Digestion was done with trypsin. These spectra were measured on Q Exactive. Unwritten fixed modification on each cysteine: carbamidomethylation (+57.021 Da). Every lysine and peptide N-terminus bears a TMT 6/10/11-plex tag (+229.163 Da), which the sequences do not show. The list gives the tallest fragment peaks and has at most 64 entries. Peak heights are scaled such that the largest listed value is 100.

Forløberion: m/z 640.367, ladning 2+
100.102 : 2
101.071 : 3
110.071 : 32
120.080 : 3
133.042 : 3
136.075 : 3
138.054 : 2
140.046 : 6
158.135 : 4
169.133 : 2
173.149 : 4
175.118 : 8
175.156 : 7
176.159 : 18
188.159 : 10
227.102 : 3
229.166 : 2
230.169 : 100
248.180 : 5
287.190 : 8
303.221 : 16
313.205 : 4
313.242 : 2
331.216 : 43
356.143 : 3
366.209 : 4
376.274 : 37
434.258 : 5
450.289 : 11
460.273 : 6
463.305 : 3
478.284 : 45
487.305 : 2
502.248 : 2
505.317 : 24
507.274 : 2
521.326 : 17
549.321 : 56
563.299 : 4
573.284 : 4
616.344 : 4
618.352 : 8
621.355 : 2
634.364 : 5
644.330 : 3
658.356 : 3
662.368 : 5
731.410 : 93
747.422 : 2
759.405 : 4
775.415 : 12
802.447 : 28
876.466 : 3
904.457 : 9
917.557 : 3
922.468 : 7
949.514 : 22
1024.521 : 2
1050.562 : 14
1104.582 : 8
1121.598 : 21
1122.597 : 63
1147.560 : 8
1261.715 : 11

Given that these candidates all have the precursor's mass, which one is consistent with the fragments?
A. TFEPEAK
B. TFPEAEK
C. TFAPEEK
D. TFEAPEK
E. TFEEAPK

Option C: TFAPEEK.

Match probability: 99%
Peak identities:
| m/z | ion |
|---|---|
| 376.274 | y1 |
| 505.317 | y2 |
| 634.364 | y3 |
| 731.410 | y4 |
| 366.209 | y4++ |
| 802.447 | y5 |
| 949.514 | y6 |
| 331.216 | b1 |
| 478.284 | b2 |
| 549.321 | b3 |
| 775.415 | b5 |
| 904.457 | b6 |
| 487.305 | y2-H2O |
| 616.344 | y3-H2O |
| 460.273 | b2-H2O |
| 303.221 | a1 |
| 450.289 | a2 |
| 521.326 | a3 |
| 747.422 | a5 |
| 876.466 | a6 |
| 227.102 | internal PE |
| 356.143 | internal PEE |
| 120.080 | imm(F) |
| 230.169 | whole tag |